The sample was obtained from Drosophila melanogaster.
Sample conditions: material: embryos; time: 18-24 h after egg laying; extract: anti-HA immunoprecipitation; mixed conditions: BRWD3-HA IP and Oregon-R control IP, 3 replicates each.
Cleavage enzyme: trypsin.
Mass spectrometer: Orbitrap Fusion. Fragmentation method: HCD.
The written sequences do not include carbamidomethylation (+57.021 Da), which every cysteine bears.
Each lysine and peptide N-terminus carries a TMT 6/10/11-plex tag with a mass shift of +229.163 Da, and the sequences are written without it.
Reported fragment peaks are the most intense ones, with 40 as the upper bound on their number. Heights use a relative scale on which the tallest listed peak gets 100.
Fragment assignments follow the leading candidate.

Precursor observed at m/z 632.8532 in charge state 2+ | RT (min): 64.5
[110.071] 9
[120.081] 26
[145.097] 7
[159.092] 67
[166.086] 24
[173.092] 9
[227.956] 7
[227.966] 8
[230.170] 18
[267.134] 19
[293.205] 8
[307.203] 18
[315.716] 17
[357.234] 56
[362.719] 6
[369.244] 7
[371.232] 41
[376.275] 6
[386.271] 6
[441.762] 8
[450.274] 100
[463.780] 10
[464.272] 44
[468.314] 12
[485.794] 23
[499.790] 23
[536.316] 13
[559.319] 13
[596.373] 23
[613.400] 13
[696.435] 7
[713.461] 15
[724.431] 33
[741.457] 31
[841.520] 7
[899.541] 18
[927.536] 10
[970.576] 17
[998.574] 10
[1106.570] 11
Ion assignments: 166.086 (y1), 267.134 (y2), 386.271 (b1), 613.400 (b3), 741.457 (b4), 371.232 (b4++), 927.536 (b5), 464.272 (b5++), 998.574 (b6), 499.790 (b6++), 468.314 (b2-NH3), 596.373 (b3-NH3), 724.431 (b4-NH3), 362.719 (b4-NH3++), 713.461 (a4), 899.541 (a5), 970.576 (a6), 145.097 (int. AT-CO), 173.092 (int. AT), 120.081 (F immonium), 159.092 (W immonium), 230.170 (cleaved tag)
What it could be:
1. RVQQWATF (prob. 99%)
PTMs: only the fixed ones; Elemental formula: C56[13C]4H90N15[15N]O14; Calculated monoisotopic mass: 1263.6927 Da; Precursor error: -0.7 ppm; Bond coverage: 6 of 7; Measured neutral mass: 1263.692 Da; Specificity: one end was not made by the enzyme